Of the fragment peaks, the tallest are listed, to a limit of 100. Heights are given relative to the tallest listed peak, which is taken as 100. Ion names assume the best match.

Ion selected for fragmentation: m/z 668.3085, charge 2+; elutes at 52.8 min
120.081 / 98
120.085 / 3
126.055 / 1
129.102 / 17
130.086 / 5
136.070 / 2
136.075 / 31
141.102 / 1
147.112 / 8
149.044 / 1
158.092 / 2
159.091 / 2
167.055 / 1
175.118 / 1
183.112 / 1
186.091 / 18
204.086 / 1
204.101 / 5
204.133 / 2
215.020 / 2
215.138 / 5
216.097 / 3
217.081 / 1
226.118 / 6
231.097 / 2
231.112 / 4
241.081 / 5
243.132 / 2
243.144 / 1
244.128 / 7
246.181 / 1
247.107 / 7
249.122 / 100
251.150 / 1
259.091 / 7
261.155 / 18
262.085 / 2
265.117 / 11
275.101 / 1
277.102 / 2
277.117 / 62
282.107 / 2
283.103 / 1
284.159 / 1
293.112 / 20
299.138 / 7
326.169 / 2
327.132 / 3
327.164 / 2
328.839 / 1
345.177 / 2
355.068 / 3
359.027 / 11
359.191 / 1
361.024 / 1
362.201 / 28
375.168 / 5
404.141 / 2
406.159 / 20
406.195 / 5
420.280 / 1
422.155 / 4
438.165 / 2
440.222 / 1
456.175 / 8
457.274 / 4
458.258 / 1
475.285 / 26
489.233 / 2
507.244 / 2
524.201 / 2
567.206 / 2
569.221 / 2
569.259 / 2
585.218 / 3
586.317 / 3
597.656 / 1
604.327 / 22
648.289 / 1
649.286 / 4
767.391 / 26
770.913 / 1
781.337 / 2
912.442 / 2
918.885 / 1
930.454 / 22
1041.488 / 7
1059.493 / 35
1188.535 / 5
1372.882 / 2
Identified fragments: a2 249.12, imm. F 120.08, b2 277.12, y8 1059.49, imm. Y 136.08, y3 362.20, y6 767.39, y4 475.29, y5 604.33, y7 930.45, internal EY 293.11, b3 406.16, y2 261.16, y1-H2O 129.10, internal EY-CO 265.12, y1 147.11, internal EYY 456.18, y8-H2O 1041.49, internal EE 259.09, y2-NH3 244.13, internal YY-CO 299.14, y9 1188.54, internal YEL 406.20, y1-NH3 130.09, internal LT 215.14, internal EE-H2O 241.08, internal EEY 422.16, y4-H2O 457.27, y5-H2O 586.32, internal YY 327.13, internal TN 216.10, internal EEYY 585.22, internal EYY-H2O 438.17, internal EEY-H2O 404.14, y3-NH3 345.18, internal YELT 507.24, internal EL 243.13, y7-H2O 912.44, b4 569.22, internal YYEL 569.26, internal EE-CO 231.10, y2-H2O 243.14, y4-NH3 458.26, internal EY-H2O 275.10
Sequence: FEEYYELTNK (prob. 0.99)
Elemental formula: C62H86N12O21 | Theoretical neutral mass: 1334.6030 Da | Precursor mass error: -0.4 ppm | Explained intensity: 84% | Backbone bonds with an ion: 9 of 9 | Protein's organism: Saccharomyces cerevisiae | Neutral mass: 1334.602 Da | Termini: one end was not made by the enzyme

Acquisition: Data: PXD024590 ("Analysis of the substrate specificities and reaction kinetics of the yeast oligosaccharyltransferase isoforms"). Source species: Saccharomyces cerevisiae. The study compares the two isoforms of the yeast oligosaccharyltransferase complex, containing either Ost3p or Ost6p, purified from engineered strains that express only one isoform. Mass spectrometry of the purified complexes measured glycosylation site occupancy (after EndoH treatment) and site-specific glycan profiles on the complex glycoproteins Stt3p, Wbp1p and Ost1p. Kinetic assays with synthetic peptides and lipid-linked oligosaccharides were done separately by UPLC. Conditions of this sample: strain: BY4742 derivative; material: purified oligosaccharyltransferase complex; genotype: OST3 complex only (ost6 deletion, OST3 overexpression, OST4-1D4 tag); extract: tryptic peptides, EndoH deglycosylated. Peptides were generated by digestion with trypsin. The spectra come from Q Exactive, and fragmentation was by HCD.